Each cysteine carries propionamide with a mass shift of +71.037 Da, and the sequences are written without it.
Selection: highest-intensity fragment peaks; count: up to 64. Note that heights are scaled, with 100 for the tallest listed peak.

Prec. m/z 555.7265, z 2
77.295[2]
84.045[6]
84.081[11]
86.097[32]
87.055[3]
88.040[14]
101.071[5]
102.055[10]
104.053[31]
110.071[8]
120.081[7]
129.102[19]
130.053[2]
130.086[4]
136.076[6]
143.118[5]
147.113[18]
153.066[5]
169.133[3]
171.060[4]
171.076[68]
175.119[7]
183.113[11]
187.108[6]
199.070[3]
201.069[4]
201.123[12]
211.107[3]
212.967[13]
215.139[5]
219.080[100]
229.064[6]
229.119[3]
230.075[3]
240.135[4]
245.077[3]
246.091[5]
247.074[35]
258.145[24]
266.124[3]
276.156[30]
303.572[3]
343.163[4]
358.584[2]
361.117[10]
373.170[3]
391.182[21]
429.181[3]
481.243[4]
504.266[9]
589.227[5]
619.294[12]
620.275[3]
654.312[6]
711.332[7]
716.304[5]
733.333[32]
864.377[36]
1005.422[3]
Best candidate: DMMNDIDEK (high, 99%)
Mods: none
Molecular formula: C43H71N11O19S2
Monoisotopic mass: 1109.4369 Da
Cleavages seen: 7 of 8
Protein's organism: Bos taurus
Assigned peaks:
m/z 84.05: immonium E-H2O
m/z 84.08: immonium K-NH3
m/z 86.10: immonium L/I
m/z 87.06: immonium N
m/z 88.04: a1
m/z 102.06: immonium E
m/z 104.05: immonium M
m/z 129.10: y1-H2O
m/z 130.09: y1-NH3
m/z 147.11: y1
m/z 201.12: DI-CO internal
m/z 219.08: a2
m/z 229.06: b2-H2O
m/z 229.12: DI internal
m/z 230.08: ND internal
m/z 245.08: DE internal
m/z 246.09: MN internal
m/z 247.07: b2
m/z 258.15: y2-H2O
m/z 276.16: y2
m/z 343.16: NDI internal
m/z 361.12: MND internal
m/z 373.17: y3-H2O
m/z 391.18: y3
m/z 504.27: y4
m/z 619.29: y5
m/z 716.30: y6-NH3
m/z 733.33: y6
m/z 864.38: y7

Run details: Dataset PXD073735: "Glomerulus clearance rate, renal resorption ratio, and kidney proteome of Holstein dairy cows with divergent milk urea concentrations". The origin of the sample is Bos taurus. Sample details: strain: German Holstein; material: kidney cortex and medulla; medium: total mixed ration, 15% crude protein. enzyme=trypsin. MS instrument: Q Exactive HF.